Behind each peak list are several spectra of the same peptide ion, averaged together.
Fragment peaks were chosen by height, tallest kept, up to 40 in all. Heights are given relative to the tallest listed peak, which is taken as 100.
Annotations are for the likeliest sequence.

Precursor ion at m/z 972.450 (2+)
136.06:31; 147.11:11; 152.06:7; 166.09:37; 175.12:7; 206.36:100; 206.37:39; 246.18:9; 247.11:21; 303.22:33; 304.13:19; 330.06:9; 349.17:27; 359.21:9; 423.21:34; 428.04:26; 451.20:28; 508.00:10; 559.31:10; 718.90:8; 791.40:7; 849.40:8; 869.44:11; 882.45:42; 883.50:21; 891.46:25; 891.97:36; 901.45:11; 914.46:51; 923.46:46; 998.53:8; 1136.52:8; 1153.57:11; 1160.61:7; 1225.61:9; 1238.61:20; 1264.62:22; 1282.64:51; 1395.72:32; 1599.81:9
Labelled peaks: 147.11 (y1) | 349.17 (y3) | 559.31 (y5) | 883.50 (y8) | 998.53 (y9) | 849.40 (y16^2) | 247.11 (b2) | 304.13 (b3) | 451.20 (b4) | 1225.61 (y12-H3PO4) | 1282.64 (y13-H3PO4) | 1395.72 (y14-H3PO4) | 1599.81 (y16-H3PO4) | 423.21 (a4) | 923.46 (parent-H3PO4^2)
Plausible peptides: {"VM(ox)GFIGGTS(ph)DRPAPISDK": "75%", "VM(ox)GFIGGT(ph)SDRPAPISDK": "20%"}

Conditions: The specimen is from Escherichia coli. Fragmentation = HCD.